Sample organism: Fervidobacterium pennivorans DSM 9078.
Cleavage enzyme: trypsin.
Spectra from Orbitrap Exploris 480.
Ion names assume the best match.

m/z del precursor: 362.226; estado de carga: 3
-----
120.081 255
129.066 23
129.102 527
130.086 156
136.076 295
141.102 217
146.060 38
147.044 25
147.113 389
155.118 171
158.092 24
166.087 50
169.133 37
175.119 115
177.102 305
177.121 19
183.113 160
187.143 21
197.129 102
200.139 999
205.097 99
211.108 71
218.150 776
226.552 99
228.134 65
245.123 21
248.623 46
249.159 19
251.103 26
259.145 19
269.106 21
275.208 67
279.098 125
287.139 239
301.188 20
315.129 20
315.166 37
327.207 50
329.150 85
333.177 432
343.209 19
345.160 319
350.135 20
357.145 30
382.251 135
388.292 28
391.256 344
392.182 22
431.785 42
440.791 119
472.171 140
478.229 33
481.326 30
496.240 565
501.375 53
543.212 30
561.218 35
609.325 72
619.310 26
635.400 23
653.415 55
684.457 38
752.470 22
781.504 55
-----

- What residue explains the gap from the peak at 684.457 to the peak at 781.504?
  A residue mass of 97.053, that of proline (P), matches the observed gap of 97.047.

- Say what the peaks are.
  120.081 → F immonium
129.102 → y1-18
130.086 → y1-17
147.113 → y1
177.102 → a2
205.097 → b2
301.188 → y3
391.256 → y7^2
440.791 → y8^2
481.326 → PVRK internal
635.400 → PVRKPG internal
684.457 → y6
781.504 → y7

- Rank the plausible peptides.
  1. GFVPVRKPGK - 0.99